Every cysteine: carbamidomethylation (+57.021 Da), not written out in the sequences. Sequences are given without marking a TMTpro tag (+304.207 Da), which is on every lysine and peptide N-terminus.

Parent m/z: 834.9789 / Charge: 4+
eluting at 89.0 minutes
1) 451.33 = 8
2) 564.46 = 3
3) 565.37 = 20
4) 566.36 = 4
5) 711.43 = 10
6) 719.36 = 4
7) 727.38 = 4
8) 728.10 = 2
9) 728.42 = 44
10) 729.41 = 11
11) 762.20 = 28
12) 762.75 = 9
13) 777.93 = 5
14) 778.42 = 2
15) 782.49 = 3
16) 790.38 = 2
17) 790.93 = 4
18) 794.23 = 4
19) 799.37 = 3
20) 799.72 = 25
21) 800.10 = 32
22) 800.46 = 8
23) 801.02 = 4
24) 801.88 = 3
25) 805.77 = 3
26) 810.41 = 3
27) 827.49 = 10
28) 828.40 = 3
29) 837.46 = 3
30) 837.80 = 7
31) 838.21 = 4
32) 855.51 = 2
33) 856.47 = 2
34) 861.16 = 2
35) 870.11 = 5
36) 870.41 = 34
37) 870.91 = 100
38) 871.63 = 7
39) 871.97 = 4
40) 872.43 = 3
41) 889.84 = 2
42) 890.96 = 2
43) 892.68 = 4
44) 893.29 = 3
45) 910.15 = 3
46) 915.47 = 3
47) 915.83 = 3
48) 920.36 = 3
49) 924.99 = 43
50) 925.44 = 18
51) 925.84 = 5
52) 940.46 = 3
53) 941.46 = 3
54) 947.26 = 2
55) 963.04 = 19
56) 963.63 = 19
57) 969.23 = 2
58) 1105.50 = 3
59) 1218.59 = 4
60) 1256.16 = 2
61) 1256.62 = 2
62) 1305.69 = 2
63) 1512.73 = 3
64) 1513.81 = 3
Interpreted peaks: b17 3+ 870.91, y3 728.42, b18 3+ 924.99, b15 3+ 800.10, b14 3+ 762.20, y2 565.37, b19 3+ 963.04, y3 isotope 729.41, y4 827.49, y3-NH3 711.43, y1 451.33, y2 isotope 566.36, y5 940.46, y4 isotope 828.40, b8 2+ 782.49
Sequences that fit: {"LQHGYKDIFTTQNELLVYNK": 0.90}
Chemical formula: C135[13C]21H245N31[15N]6O42 | Monoisotopic mass: 3335.8699 Da | Error: +5.0 ppm | Explained intensity: 57% | Bond coverage: 7 of 19 | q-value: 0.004 | Neutral mass: 3335.886 Da | Order taken from the database: L1-I8, F9-E14

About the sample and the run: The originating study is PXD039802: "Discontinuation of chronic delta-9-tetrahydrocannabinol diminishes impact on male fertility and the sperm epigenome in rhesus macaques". Origin (species): Macaca mulatta. Adult male rhesus macaques consumed daily THC edibles with stepwise dose increases, then stopped THC; each animal served as its own control. Seminal fluid was sampled before THC, at moderate and heavy THC doses, and after discontinuation, and compared by TMT quantitative proteomics. Sample conditions: run type: fraction series; material: seminal fluid; mixed conditions: pre-THC, moderate THC, heavy THC and post-discontinuation samples plus pooled reference. Digestion protease: trypsin. Instrument of acquisition: Orbitrap Fusion. Fragment masses are of low resolution, good to about 0.5 m/z.